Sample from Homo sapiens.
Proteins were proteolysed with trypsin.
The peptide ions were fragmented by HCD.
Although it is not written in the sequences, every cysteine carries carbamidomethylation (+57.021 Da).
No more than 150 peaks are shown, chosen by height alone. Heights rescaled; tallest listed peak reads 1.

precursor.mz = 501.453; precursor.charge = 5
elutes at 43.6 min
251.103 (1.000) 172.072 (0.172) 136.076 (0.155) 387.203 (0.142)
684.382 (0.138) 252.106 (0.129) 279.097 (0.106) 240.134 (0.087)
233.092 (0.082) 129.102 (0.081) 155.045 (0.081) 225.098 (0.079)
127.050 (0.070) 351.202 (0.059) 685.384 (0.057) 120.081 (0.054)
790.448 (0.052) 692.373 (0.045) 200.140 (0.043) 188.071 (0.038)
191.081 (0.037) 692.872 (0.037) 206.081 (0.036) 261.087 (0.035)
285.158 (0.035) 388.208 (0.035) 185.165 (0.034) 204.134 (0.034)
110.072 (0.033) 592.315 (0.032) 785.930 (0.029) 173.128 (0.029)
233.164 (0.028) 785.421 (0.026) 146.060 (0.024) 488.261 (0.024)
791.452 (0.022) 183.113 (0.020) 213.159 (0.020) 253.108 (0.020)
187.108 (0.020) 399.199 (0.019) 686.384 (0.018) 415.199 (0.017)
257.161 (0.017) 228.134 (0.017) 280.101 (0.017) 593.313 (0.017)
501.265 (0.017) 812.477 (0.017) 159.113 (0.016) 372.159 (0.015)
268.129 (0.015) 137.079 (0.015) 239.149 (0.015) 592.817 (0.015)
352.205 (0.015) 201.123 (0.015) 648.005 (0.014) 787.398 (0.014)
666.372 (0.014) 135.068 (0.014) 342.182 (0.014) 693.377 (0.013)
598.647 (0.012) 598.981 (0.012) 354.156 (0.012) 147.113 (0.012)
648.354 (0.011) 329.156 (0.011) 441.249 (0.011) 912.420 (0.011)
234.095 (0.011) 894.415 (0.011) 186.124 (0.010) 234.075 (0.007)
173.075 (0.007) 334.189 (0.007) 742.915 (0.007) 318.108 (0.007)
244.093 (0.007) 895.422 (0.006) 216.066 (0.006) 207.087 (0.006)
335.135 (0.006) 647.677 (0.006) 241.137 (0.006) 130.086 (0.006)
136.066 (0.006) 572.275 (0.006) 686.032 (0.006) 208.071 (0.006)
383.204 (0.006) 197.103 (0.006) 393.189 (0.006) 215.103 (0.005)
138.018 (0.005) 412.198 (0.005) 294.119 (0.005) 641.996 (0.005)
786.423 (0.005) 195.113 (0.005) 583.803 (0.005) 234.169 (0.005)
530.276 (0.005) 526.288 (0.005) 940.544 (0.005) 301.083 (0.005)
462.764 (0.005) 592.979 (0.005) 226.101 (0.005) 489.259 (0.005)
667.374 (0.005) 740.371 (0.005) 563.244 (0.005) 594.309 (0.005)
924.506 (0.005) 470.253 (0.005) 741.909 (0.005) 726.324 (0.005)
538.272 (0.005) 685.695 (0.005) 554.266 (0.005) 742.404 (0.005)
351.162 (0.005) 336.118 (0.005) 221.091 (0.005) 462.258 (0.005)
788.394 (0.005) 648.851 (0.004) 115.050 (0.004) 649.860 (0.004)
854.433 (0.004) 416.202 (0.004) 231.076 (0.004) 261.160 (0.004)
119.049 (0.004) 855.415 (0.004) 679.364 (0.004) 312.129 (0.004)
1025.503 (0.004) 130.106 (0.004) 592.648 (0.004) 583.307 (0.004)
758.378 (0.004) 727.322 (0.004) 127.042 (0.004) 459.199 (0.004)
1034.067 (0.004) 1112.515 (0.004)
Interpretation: DYGNLFSHSVSLNEQKPVHFGK
Est. probability: 0.99
Other possibilities: none close
Calculated monoisotopic mass: 2502.2292 Da | Matched intensity: 68% | Bonds covered: 15 of 21 | From protein: Zinc finger protein 544 (ZNF544, Q6NX49) | Location: 274-295 | Species: Homo sapiens | Measured neutral mass: 2502.229 Da
Fragment ions: {"110.072": "Imm-H", "120.081": "Imm-F", "129.102": "y1-18", "130.086": "y1-17", "130.106": "y1-18+i", "136.076": "Imm-Y", "137.079": "Imm-Y+i", "147.113": "y1", "172.072": "internal-GN", "173.075": "internal-GN+i", "173.128": "internal-SL-28", "183.113": "internal-SL-18", "186.124": "y2-18", "187.108": "y2-17", "197.103": "internal-SH-28", "200.140": "internal-NL-28", "201.123": "internal-SL", "204.134": "y2", "207.087": "internal-SH-18", "221.091": "internal-YG", "225.098": "internal-SH", "226.101": "internal-SH+i", "228.134": "internal-NL", "233.164": "internal-LF-28", "234.169": "internal-LF-28+i", "244.093": "internal-NE", "251.103": "a2", "252.106": "a2+i", "253.108": "a2+2i", "257.161": "internal-QK", "261.087": "b2-18", "261.160": "internal-LF", "279.097": "b2", "280.101": "b2+i", "294.119": "internal-SHS-18", "312.129": "internal-SHS", "318.108": "b3-18", "334.189": "internal-PVH", "335.135": "internal-YGN", "336.118": "b3", "351.202": "y3", "352.205": "y3+i", "459.199": "internal-FSHS", "462.258": "y8-17^2", "462.764": "y8-17^2+i", "470.253": "y4-18", "488.261": "y4", "489.259": "y4+i", "526.288": "y9-18^2", "563.244": "b5", "583.307": "y10-18^2", "583.803": "y10-17^2", "592.315": "y10^2", "592.817": "y10^2+i", "598.647": "y16^3", "598.981": "y16^3+i", "684.382": "y6", "685.384": "y6+i", "686.384": "y6+2i", "692.373": "y12^2", "692.872": "y12^2+i", "693.377": "y12^2+2i", "741.909": "y13^2", "785.421": "y14^2", "785.930": "y14^2+i", "812.477": "y7", "940.544": "y8"}